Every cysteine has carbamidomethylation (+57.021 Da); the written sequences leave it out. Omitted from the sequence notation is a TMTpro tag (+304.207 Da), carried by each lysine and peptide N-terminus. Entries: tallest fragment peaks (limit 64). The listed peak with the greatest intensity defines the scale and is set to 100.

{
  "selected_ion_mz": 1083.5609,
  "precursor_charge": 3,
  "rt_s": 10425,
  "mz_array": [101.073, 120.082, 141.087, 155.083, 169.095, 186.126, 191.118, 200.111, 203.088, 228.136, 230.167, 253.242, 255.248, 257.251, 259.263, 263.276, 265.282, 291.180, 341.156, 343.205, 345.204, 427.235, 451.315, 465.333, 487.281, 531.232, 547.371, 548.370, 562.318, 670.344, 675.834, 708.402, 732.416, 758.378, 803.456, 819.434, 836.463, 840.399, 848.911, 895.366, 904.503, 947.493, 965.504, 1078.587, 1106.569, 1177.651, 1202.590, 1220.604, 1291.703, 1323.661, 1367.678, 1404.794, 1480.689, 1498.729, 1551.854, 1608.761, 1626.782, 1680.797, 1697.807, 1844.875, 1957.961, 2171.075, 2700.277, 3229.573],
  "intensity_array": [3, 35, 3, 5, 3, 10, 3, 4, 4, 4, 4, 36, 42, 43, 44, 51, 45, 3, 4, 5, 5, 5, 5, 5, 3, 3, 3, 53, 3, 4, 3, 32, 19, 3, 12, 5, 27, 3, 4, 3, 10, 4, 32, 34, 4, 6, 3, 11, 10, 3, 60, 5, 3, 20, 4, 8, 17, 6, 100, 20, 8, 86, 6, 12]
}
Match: QEGIATSDNFMQAFLNVLEQCPK
Est. probability: 99%
Could also be: -
Bonds covered: 19 of 22
Residues whose order the peaks leave open: Q1-E2, G3-I4, S7-D8
Fragment annotation: [(120.082, "immonium F"), (228.136, "internal LN"), (451.315, "y1"), (548.370, "y2"), (562.318, "b2"), (708.402, "y3"), (732.416, "b4"), (803.456, "b5"), (819.434, "y4-NH3"), (836.463, "y4"), (904.503, "b6"), (947.493, "y5-H2O"), (965.504, "y5"), (1078.587, "y6"), (1106.569, "b8"), (1177.651, "y7"), (1202.590, "b9-H2O"), (1220.604, "b9"), (1291.703, "y8"), (1367.678, "b10"), (1404.794, "y9"), (1480.689, "b11-H2O"), (1498.729, "b11"), (1551.854, "y10"), (1608.761, "b12-H2O"), (1626.782, "b12"), (1680.797, "b13-NH3"), (1697.807, "b13"), (1844.875, "b14"), (1957.961, "b15"), (2171.075, "b17")]

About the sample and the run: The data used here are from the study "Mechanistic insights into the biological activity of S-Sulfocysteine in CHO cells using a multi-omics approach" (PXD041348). The sample derives from Cricetulus griseus. Proteolytic enzyme: trypsin. Recorded on timsTOF Pro.